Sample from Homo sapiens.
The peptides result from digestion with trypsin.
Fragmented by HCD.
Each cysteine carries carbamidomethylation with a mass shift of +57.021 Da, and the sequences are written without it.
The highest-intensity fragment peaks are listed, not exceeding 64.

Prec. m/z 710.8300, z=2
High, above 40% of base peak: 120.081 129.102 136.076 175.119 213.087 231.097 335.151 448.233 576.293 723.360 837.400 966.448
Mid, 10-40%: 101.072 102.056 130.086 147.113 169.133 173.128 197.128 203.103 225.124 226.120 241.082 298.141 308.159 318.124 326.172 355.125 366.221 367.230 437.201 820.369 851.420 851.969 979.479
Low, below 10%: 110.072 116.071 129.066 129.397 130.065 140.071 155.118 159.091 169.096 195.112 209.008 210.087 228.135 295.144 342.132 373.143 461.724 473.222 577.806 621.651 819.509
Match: (pyro)-QITEENFQLCR
ID confidence: near certain, 99%
Matched intensity: 66% | Cleavages seen: 9 of 10 | Observed mass: 1419.645 Da
Peaks accounted for:
175.119	y1+ +R
335.151	y2+ +C
448.233	y3+ +L
576.293	y4+ +Q
723.360	y5+ +F
837.400	y6+ +N
966.448	y7+ +E
225.124	b2+ +(pyro)-QI
326.172	b3+ +T
318.124	y2-NH3+
308.159	b3-H2O+
437.201	b4-H2O+
197.128	a2+
203.103	int TE-CO
213.087	int TE-H2O
231.097	int TE
473.222	int ITEE
101.072	imm(Q)
102.056	imm(E)
120.081	imm(F)